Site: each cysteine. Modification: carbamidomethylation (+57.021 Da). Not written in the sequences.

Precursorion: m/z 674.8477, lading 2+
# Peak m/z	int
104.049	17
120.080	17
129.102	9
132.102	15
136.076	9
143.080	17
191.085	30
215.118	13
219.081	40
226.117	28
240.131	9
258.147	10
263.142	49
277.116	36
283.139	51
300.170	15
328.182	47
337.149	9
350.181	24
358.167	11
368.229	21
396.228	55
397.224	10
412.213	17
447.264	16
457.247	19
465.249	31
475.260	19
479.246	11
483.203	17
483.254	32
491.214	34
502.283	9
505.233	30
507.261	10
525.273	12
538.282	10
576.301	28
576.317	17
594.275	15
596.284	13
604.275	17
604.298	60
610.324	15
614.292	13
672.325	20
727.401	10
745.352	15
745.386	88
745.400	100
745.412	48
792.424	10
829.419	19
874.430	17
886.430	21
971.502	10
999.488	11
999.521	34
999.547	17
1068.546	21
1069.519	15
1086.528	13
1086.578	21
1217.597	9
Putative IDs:
1. VDIFEPQGISML | 99%
Monoisotopic mass: 1347.6744 Da | Matched intensity: 44% | Bonds covered: 8 of 11 | Species: Homo sapiens
Assignments: 120.080 = imm(F); 132.102 = y1; 258.147 = internal GIS; 263.142 = y2; 283.139 = internal PQG; 328.182 = b3; 350.181 = y3; 447.264 = a4; 457.247 = b4-H2O; 475.260 = b4; 483.254 = internal PQGIS; 505.233 = internal DIFE; 576.301 = a5; 604.298 = b5; 745.386 = y7; 829.419 = b7; 874.430 = y8; 886.430 = b8; 999.521 = b9; 1068.546 = b10-H2O; 1069.519 = b10-NH3; 1086.528 = b10; 1217.597 = b11

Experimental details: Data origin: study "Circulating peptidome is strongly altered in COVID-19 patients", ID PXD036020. Sample: Homo sapiens. Untargeted peptidomics of human citrate plasma to examine how circulating peptides change with SARS-CoV-2 infection and COVID-19 severity. Plasma from severe and mildly symptomatic hospitalised COVID-19 patients was compared with SARS-CoV-2 negative controls. No digest: the peptides were measured without adding a protease. Acquisition instrument: Q Exactive Plus.